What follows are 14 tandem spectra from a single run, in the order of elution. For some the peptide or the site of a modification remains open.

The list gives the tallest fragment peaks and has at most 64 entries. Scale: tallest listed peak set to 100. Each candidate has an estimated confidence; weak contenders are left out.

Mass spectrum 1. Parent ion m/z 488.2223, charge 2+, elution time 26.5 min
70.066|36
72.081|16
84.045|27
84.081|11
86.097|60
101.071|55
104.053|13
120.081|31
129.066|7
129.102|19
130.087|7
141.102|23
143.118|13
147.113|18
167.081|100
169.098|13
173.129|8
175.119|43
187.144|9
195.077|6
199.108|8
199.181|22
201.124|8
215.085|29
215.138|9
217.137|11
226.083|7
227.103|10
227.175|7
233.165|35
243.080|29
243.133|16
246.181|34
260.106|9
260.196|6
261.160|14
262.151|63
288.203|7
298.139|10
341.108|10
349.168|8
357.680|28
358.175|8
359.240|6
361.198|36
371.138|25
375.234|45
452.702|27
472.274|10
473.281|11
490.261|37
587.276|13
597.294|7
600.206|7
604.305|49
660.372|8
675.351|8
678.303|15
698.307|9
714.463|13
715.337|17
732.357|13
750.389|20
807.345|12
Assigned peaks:
imm(P)	70.066
imm(E-H2O)	84.045
imm(M)	104.053
a2	141.102
b2	169.098
y1	175.119
b3	298.139
y2	361.198
y7^2	452.702
y5	678.303
y6	807.345
Candidate sequences:
#1 APEAMDWR (confidence 0.98)
Error: +2.1 ppm | Bonds covered: 5 of 7

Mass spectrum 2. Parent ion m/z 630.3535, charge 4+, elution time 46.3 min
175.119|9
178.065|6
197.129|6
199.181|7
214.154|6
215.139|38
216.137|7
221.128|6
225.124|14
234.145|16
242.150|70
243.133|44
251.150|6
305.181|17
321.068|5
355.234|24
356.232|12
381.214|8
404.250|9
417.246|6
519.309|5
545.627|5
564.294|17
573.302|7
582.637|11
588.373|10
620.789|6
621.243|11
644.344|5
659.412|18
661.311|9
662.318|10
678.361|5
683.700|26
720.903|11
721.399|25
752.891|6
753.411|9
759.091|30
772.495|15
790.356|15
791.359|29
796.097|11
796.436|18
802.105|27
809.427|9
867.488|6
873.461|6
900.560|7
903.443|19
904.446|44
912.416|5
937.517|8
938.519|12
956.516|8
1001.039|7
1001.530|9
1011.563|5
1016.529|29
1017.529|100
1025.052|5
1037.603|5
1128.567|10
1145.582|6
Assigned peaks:
internal QL-CO	214.154
a2	215.139
y2-H2O	216.137
b2-H2O	225.124
y2	234.145
internal QL	242.150
b2	243.133
internal LH	251.150
y3	305.181
internal AALV	355.234
y4	404.250
y10^2	519.309
b14^3	582.637
y6	588.373
y7	659.412
y18^3	683.700
y13^2	720.903
y19^3	721.399
y20^3	759.091
y8	772.495
y21^3	802.105
b13^2	809.427
b14^2	873.461
y9	900.560
y17^2	956.516
b17^2	1001.039
y18-NH3^2	1016.529
y18^2	1025.052
y10	1037.603
Candidate sequences:
#1 IEILHEDKVFQQHQLAALVASK via the M+1 peak (confidence 0.99)
Bonds covered: 15 of 21 | Species: Psylliodes chrysocephalus

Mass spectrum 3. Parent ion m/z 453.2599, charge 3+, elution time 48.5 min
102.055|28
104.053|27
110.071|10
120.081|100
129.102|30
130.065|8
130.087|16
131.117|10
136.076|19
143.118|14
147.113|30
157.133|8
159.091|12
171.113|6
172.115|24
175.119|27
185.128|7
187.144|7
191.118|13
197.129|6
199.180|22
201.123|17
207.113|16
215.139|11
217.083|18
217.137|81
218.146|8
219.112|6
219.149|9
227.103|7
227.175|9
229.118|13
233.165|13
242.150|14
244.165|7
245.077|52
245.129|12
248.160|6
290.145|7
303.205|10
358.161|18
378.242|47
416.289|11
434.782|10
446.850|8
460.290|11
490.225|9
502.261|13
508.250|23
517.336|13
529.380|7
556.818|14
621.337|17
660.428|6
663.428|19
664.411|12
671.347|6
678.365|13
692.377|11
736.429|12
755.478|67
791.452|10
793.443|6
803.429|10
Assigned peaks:
imm(E)	102.055
imm(M)	104.053
y1	175.119
a2	217.137
b2	245.129
internal IDE	358.161
y6^2	378.242
y7^2	434.782
y4	529.380
y9^2	556.818
y6	755.478
Candidate sequences:
#1 MIDELPELLKR via the M+1 peak (confidence 0.98)
Bonds covered: 5 of 10 | Species: Psylliodes chrysocephalus

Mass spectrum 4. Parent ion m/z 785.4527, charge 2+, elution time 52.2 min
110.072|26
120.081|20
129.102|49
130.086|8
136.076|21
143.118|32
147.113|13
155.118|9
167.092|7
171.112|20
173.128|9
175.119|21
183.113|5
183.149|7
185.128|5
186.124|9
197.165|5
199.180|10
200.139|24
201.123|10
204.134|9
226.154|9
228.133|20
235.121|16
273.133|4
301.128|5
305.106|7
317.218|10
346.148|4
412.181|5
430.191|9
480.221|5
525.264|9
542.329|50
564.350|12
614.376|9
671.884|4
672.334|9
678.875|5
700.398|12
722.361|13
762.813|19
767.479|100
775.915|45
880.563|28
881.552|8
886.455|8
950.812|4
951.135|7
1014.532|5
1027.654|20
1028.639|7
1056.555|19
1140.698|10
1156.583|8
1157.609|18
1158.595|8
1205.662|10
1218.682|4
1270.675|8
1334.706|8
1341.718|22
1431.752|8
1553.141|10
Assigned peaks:
imm(F)	120.081
y1-H2O	129.102
y1-NH3	130.086
a2	143.118
y1	147.113
b2	171.112
internal SL-CO	173.128
internal SL-H2O	183.113
y2-H2O	186.124
a3	200.139
internal SL	201.123
y2	204.134
internal PK	226.154
b3	228.133
y3	317.218
b5-H2O	412.181
b5	430.191
b6-H2O	525.264
y5	542.329
internal PKPQI	564.350
y11^2	614.376
y12^2	671.884
b7-H2O	672.334
y13^2	700.398
y7	767.479
y8	880.563
y10	1140.698
Candidate sequences:
#1 GLGN(+0.98)SLFIPKPQIGK (confidence 0.99)
Error: -1.1 ppm | Bonds covered: 10 of 14 | Species: Psylliodes chrysocephalus

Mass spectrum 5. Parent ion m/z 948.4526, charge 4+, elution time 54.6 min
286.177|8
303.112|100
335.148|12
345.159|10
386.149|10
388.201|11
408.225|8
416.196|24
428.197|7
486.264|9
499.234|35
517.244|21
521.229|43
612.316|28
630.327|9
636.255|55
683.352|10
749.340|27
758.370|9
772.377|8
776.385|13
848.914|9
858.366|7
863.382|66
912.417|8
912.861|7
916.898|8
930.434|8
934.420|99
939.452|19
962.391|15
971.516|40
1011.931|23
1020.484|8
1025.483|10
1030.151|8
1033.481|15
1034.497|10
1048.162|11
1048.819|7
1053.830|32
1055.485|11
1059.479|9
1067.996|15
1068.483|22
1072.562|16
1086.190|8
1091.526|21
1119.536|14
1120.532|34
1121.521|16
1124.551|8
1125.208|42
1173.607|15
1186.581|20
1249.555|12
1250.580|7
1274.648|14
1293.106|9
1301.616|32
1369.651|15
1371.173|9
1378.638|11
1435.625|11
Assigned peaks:
internal ALT	286.177
b3	303.112
y2	335.148
internal C(+57.02)AL	345.159
a4	388.201
b4	416.196
b5-H2O	499.234
b5	517.244
y3	521.229
b6-H2O	612.316
b6	630.327
y4	636.255
b7-H2O	683.352
y5	749.340
y6	863.382
y7	934.420
y28^3	1030.151
y8	1033.481
y29^3	1053.830
b10	1059.479
y19^2	1067.996
y30^3	1091.526
y9	1120.532
y31^3	1125.208
y33^3	1186.581
y10	1249.555
y24-NH3^2	1293.106
y24^2	1301.616
b27-H2O^2	1369.651
y12	1435.625
Candidate sequences:
#1 AC(+57.02)ALTIADENKPGEAIGSIKENAGEESVANLDWC(+57.02)R via the M+2 peak (confidence 0.98)
Bonds covered: 19 of 34 | Species: Psylliodes chrysocephalus

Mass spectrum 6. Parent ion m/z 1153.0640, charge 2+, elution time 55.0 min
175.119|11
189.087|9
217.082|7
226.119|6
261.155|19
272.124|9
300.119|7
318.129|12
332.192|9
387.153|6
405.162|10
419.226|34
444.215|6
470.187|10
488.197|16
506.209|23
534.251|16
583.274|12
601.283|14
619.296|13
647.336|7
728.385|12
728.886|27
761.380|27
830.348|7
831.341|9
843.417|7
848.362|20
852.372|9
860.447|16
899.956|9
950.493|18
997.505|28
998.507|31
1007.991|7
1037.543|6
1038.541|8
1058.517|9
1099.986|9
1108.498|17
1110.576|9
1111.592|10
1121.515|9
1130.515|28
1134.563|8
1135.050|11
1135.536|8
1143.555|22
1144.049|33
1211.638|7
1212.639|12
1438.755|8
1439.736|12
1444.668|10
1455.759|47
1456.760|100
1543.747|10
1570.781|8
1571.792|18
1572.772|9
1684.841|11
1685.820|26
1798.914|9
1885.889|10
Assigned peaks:
b2	189.087
internal TD	217.082
y2	261.155
b3-H2O	272.124
internal TTD-H2O	300.119
internal TTD	318.129
y3	332.192
b4-H2O	387.153
b4	405.162
y4	419.226
b5-H2O	488.197
b5	506.209
y5	534.251
b6-H2O	601.283
b6	619.296
y6	647.336
y13^2	728.385
y13^2 isotope	728.886
y7	761.380
b8-H2O	831.341
y15^2	843.417
y8	860.447
y16^2	899.956
y17^2	950.493
y9	997.505
y9 isotope	998.507
y18^2	1007.991
y19^2	1058.517
y10	1110.576
parent-H2O^2	1143.555
parent-NH3^2	1144.049
y11	1211.638
y11 isotope	1212.639
y13-NH3	1438.755
b13	1444.668
y13	1455.759
y13 isotope	1456.760
b14	1543.747
y14	1570.781
y14 isotope	1571.792
y15	1685.820
y16	1798.914
b17	1885.889
Candidate sequences:
#1 STTDTLN(+0.98)DPFTLHVNLDSANK via the M+1 peak (confidence 0.45)
#2 STTDTLNDPFTLHVNLDSANK via the M+2 peak (confidence 0.45)
Species: Psylliodes chrysocephalus

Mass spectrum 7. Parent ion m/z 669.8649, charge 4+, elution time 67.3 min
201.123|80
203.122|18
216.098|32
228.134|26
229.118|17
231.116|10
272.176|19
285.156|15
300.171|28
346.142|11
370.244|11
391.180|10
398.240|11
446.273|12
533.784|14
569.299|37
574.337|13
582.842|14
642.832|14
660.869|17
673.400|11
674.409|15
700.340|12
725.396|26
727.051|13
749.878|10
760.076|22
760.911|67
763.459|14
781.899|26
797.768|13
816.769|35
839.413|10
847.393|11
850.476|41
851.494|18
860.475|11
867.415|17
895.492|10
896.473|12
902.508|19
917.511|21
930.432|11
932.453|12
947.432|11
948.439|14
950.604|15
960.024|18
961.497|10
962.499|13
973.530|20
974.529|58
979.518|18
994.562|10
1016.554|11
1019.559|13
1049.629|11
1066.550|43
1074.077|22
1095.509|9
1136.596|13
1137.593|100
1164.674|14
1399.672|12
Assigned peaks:
b3	228.134
b4	285.156
a5	370.244
b5	398.240
y9^2	533.784
y10^2	569.299
y11^2	642.832
y12^2	700.340
y20^3	727.051
y13^2	749.878
y21^3	760.076
y6	763.459
y22^3	797.768
y23^3	816.769
y7	850.476
b9	851.494
y18^2	961.497
y8-NH3	962.499
y8	979.518
y9	1066.550
y10	1137.593
y12	1399.672
Candidate sequences:
#1 GAVGLVTRPVAGVVDFASESFDVVKR via the M+1 peak (confidence 0.90)
Bonds covered: 14 of 25 | Species: Psylliodes chrysocephalus

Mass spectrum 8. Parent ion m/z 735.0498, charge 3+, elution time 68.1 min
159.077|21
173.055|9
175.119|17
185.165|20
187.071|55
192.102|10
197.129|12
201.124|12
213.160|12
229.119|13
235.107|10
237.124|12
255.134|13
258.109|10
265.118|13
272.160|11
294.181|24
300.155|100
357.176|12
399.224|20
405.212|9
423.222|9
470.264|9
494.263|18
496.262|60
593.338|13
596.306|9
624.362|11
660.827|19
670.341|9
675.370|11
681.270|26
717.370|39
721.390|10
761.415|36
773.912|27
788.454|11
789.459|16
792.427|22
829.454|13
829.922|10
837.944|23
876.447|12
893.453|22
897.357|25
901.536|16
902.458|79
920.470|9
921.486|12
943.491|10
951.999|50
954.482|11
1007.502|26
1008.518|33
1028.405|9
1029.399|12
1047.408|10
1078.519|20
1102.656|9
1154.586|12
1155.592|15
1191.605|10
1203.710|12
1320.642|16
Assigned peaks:
a2	159.077
y1	175.119
internal LV-CO	185.165
b2	187.071
internal VE-CO	201.124
internal LV	213.160
internal VE	229.119
internal EQ	258.109
a3	272.160
b3	300.155
internal VEQ	357.176
b4	399.224
internal LVEQ	470.264
y4	496.262
y10^2	596.306
y5	624.362
y11^2	660.827
y12^2	717.370
y6	761.415
y13^2	773.912
y14^2	837.944
y7	876.447
y16-NH3^2	943.491
y16^2	951.999
y9	1078.519
y10	1191.605
y11	1320.642
Candidate sequences:
#1 DALVEQLIEIAMDHKPSHR via the M+1 peak (confidence 0.99)
Bonds covered: 14 of 18 | Species: Psylliodes chrysocephalus

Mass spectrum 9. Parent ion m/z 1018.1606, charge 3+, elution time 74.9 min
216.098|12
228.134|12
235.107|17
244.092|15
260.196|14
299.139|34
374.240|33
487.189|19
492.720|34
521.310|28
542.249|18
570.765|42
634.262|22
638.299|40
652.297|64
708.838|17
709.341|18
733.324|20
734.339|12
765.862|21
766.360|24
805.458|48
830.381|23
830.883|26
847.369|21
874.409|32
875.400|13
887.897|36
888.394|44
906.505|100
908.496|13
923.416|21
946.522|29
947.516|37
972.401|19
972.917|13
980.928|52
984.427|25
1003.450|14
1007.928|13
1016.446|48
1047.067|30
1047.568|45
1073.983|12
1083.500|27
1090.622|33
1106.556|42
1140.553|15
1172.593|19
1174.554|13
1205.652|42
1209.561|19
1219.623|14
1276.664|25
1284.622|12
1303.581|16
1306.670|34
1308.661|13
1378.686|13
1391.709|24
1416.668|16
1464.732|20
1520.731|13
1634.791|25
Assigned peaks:
internal NE-CO	216.098
internal IN	228.134
a2	235.107
internal NE	244.092
y2	260.196
y3	374.240
b4	487.189
b8^2	492.720
y4	521.310
b9^2	542.249
b10^2	570.765
b5	634.262
b11^2	652.297
b12^2	708.838
b12^2 isotope	709.341
b6	733.324
b13^2	765.862
b13^2 isotope	766.360
y7	805.458
b14^2	830.381
b14^2 isotope	830.883
b7	847.369
b15^2	887.897
b15^2 isotope	888.394
y8	906.505
b16^2	923.416
b17-NH3^2	972.401
b17^2	980.928
b8	984.427
b18-NH3^2	1007.928
b18^2	1016.446
b9	1083.500
y10	1090.622
y11	1205.652
b11	1303.581
y13	1391.709
b12	1416.668
y15	1634.791
Candidate sequences:
#1 DFSHFVNHVGYINEDADAITGNLFNLK via the M+2 peak (confidence 0.99)
Bonds covered: 20 of 26

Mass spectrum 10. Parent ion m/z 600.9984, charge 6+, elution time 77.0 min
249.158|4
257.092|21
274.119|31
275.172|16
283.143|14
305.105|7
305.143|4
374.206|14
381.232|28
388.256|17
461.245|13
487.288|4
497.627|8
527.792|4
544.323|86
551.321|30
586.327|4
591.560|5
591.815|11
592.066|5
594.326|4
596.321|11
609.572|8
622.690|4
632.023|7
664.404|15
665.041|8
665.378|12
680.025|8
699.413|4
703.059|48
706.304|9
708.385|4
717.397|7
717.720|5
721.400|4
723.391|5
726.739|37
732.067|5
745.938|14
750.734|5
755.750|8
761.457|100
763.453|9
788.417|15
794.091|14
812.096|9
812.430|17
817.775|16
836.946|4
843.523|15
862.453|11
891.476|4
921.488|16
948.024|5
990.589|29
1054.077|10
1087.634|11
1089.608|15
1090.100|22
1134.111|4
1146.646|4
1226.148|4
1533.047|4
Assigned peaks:
b2	274.119
y3	275.172
internal PLY	374.206
y7^2	381.232
y4	388.256
y8^2	461.245
y5	551.321
y6	664.404
y7	761.457
b21^3	794.091
b14^2	812.430
b22^3	817.775
y8	921.488
b22^2	1226.148
Candidate sequences:
#1 WSPNDVLLHTLPLHHVHGIVNALLC(+57.02)PLYIGAK via the M+3 peak (confidence 0.60)
#2 WSPN(+0.98)DVLLHTLPLHHVHGIVNALLC(+57.02)PLYIGAK via the M+2 peak (confidence 0.20)
#3 another sequence or form (confidence 0.20)
Species: Psylliodes chrysocephalus

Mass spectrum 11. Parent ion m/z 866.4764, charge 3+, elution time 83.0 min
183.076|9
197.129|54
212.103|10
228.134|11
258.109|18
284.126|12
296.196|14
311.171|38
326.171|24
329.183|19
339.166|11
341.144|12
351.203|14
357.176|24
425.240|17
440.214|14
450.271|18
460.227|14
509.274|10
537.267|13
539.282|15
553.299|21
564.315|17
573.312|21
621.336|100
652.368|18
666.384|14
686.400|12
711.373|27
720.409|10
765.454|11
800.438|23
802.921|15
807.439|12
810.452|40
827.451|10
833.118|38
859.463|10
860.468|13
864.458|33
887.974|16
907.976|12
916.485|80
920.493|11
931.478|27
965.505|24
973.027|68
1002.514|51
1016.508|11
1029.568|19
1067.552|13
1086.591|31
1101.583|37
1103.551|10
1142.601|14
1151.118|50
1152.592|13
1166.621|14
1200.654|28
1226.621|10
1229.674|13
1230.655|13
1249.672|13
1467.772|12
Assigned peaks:
b2	197.129
internal NL	228.134
b3	296.196
internal PVE	326.171
internal ENL-H2O	339.166
internal ENL	357.176
b4	425.240
internal PVEN	440.214
y4	460.227
b5	539.282
internal PVENL	553.299
y5	573.312
b6	652.368
internal PVENLL	666.384
y6	686.400
b7	765.454
y7	800.438
y15^2	802.921
y24^3	833.118
y16^2	859.463
parent-NH3^3	860.468
y17^2	887.974
y18-NH3^2	907.976
y18^2	916.485
y8	931.478
y19^2	973.027
y9	1002.514
y20^2	1029.568
y21^2	1086.591
y10	1101.583
y22-NH3^2	1142.601
y22^2	1151.118
y23^2	1200.654
y11	1229.674
Candidate sequences:
#1 VPVENLLGGLGNGFKVAMNILNNGR via the M+1 peak (confidence 0.99)
Bonds covered: 18 of 24 | Species: Psylliodes chrysocephalus

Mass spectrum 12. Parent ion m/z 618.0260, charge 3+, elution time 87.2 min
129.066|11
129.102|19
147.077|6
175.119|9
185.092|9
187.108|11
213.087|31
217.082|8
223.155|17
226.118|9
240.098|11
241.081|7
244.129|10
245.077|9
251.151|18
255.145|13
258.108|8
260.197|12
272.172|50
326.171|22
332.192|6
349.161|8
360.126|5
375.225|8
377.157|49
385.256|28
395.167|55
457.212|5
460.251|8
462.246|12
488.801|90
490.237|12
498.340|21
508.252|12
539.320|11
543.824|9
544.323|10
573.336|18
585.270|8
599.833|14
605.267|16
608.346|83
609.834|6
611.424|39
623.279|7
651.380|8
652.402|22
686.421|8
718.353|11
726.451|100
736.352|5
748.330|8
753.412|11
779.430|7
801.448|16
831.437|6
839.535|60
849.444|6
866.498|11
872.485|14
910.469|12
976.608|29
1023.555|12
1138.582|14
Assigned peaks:
y1-H2O	129.102
a2	187.108
y3	332.192
y4	460.251
y5	573.336
y6	686.421
b7	753.412
y7	801.448
b8	866.498
y8	872.485
Candidate sequences:
#1 DVPKAIEILADIIQNAK via the M+1 peak (confidence 0.90)
Bonds covered: 8 of 16 | Species: Psylliodes chrysocephalus

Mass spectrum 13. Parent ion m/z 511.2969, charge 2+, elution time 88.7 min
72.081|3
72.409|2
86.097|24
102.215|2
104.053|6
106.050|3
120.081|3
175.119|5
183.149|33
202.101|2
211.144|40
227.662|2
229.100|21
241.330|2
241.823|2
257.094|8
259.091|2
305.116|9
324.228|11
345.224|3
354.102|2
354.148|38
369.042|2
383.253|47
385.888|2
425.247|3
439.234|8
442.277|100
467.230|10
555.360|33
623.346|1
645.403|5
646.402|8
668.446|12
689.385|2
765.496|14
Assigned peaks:
imm(L/I)	86.097
y1	175.119
internal IP-CO	183.149
internal IP	211.144
a2	229.100
b2	257.094
internal IPL	324.228
y3	345.224
b3	354.148
y7^2	383.253
y4-NH3	425.247
a4	439.234
y4	442.277
b4	467.230
y5	555.360
y6	668.446
y7	765.496
Candidate sequences:
#1 C(+39.99)IPLLPGLR (confidence 0.75)
#2 another sequence or form (confidence 0.25)

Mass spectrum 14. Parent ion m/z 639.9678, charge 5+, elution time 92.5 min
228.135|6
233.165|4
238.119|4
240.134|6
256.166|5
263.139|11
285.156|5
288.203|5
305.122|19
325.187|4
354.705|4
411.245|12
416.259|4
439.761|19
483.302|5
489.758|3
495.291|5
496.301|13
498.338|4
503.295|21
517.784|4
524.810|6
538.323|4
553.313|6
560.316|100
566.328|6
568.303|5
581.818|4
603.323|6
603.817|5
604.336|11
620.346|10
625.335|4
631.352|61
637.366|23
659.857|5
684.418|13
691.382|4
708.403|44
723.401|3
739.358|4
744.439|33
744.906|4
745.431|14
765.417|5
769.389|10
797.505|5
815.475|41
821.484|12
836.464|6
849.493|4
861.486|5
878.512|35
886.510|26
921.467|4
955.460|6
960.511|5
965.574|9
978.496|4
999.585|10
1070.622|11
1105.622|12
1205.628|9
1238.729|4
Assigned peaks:
internal LN	228.135
internal PAA	240.134
internal LAA	256.166
internal GLN	285.156
y2	288.203
b3	325.187
y3	416.259
internal PAALAA	495.291
y4	503.295
y5	560.316
b6	566.328
b7-NH3	620.346
y6	631.352
b7	637.366
b8-NH3	691.382
b8	708.403
y7	744.439
y8	815.475
b9	821.484
y19^2	861.486
b10	878.512
y9	886.510
y10	999.585
y11	1070.622
b13	1105.622
y13	1238.729
Candidate sequences:
#1 NPLAGLAALGLGGLGPTAAGGLNPAALAALAGSQLR via the M+1 peak (confidence 0.98)
Bonds covered: 19 of 35 | Species: Psylliodes chrysocephalus

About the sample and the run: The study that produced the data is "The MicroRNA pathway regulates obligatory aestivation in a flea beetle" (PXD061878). Derived from Psylliodes chrysocephalus. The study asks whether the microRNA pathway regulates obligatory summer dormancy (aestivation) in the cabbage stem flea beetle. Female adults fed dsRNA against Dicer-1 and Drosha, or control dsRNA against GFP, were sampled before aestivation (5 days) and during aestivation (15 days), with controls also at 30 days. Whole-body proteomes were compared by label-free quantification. Sample details: material: whole body, adult females (pool of 4). Proteolysis was carried out with trypsin. Run on Q Exactive, fragmented with HCD.